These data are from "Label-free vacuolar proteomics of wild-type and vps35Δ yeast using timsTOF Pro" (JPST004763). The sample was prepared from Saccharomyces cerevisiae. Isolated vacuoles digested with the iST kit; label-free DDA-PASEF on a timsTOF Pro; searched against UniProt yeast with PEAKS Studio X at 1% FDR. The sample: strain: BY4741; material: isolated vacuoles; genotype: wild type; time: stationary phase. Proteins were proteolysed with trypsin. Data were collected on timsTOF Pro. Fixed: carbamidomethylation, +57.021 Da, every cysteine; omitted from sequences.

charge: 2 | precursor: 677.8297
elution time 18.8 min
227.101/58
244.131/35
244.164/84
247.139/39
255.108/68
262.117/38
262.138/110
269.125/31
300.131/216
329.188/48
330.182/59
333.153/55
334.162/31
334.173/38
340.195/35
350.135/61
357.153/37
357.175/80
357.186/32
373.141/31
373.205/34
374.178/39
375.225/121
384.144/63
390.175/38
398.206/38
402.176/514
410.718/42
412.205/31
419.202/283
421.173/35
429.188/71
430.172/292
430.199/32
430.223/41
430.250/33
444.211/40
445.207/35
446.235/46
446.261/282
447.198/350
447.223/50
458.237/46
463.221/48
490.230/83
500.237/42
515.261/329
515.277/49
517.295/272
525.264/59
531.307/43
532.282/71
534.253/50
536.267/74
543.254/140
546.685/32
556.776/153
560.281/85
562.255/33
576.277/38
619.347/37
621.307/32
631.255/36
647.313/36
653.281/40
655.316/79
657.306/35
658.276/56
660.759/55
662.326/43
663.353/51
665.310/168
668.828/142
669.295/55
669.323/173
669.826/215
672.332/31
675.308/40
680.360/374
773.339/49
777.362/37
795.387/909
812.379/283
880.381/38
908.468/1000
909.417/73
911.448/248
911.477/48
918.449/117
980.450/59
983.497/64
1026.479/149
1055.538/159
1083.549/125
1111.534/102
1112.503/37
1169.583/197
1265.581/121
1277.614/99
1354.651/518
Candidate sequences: {"GGANFLDYAAIDK": 0.90}
Molecular formula: C61H91N15O20
Calculated monoisotopic mass: 1353.6565 Da
Precursor mass error: -8.6 ppm
Matched intensity: 53%
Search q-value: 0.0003
Source protein: Elongation factor Tu, mitochondrial (TUF1, P02992)
Precursor neutral mass: 1353.645 Da
Peak identities: {"244.131": "y2-H2O", "262.117": "int. NF", "262.138": "y2", "300.131": "b4", "333.153": "int. ANF", "350.135": "int. DYA", "375.225": "y3", "390.175": "int. GANF", "419.202": "a5", "421.173": "int. DYAA", "429.188": "b5-H2O", "430.172": "b5-NH3", "446.261": "y4", "447.198": "b5", "463.221": "int. LDYA", "490.230": "int. NFLD", "517.295": "y5", "543.254": "b6-NH3", "560.281": "b6", "647.313": "a7", "658.276": "b7-NH3", "668.828": "precursor-H2O²⁺", "669.323": "precursor-NH3²⁺", "669.826": "precursor-NH3²⁺ iso1", "675.308": "b7", "680.360": "y6", "795.387": "y7", "908.468": "y8", "909.417": "b9", "980.450": "b10", "1055.538": "y9", "1169.583": "y10"}